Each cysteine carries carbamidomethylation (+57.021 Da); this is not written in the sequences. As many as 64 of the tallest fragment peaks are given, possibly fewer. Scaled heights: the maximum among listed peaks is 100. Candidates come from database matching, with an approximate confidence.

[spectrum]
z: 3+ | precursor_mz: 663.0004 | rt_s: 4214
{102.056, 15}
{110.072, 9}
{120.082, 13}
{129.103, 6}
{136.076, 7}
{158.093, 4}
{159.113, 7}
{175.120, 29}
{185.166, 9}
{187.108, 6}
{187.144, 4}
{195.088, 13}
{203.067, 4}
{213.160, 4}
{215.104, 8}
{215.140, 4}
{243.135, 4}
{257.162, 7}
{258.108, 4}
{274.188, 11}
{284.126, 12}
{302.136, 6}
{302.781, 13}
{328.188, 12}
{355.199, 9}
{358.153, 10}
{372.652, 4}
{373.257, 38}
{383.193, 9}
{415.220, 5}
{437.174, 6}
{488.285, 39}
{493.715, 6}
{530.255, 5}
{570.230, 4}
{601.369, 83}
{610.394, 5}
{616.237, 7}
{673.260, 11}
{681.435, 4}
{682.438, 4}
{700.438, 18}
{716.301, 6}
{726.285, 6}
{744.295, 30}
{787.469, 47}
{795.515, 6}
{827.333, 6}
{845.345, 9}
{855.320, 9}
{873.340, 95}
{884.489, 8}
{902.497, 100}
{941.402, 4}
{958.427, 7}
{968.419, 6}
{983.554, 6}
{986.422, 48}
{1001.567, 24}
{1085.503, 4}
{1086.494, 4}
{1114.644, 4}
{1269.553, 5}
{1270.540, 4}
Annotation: [(175.120, "y1"), (274.188, "y2"), (373.257, "y3"), (488.285, "y4"), (601.369, "y5"), (700.438, "y6"), (787.469, "y7"), (902.497, "y8"), (1001.567, "y9"), (1114.644, "y10"), (195.088, "b2"), (358.153, "b3"), (616.237, "b5"), (673.260, "b6"), (744.295, "b7"), (372.652, "b7^2"), (873.340, "b8"), (437.174, "b8^2"), (986.422, "b9"), (493.715, "b9^2"), (1085.503, "b10"), (158.093, "y1-NH3"), (257.162, "y2-NH3"), (884.489, "y8-H2O"), (983.554, "y9-H2O"), (726.285, "b7-H2O"), (968.419, "b9-H2O"), (1269.553, "b12-H2O"), (716.301, "a7"), (845.345, "a8"), (958.427, "a9"), (159.113, "internal-SV-CO"), (185.166, "internal-LV-CO"), (187.108, "internal-SV"), (203.067, "internal-DS"), (213.160, "internal-LV"), (215.104, "internal-VD"), (215.140, "internal-EL-CO"), (243.135, "internal-EL"), (258.108, "internal-EGA"), (284.126, "internal-VDS-H2O"), (302.136, "internal-VDS"), (328.188, "internal-LVD"), (415.220, "internal-LVDS"), (102.056, "immonium E"), (110.072, "immonium H"), (136.076, "immonium Y")]
Top candidate: GHYT[+27.9949]EGAELVDSVLDVVR
ID confidence: fairly high
Modified residues: formylation on T4
Formula: C86H135N23O31
Monoisotopic mass: 1985.9694 Da
Error: +5.0 ppm
Share of listed intensity explained: 88%
Cleavages seen: 15 of 17
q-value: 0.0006
Residues whose order the peaks leave open: G1-H2, T4-E5

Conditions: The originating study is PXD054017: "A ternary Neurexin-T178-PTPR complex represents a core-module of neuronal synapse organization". The study's record names Mus musculus and Rattus norvegicus. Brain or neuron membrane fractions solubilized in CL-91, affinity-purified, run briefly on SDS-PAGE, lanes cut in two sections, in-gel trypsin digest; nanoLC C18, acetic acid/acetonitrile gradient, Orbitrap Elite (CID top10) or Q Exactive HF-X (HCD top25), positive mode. Peptides were generated by digestion with trypsin. The method of fragmentation was HCD.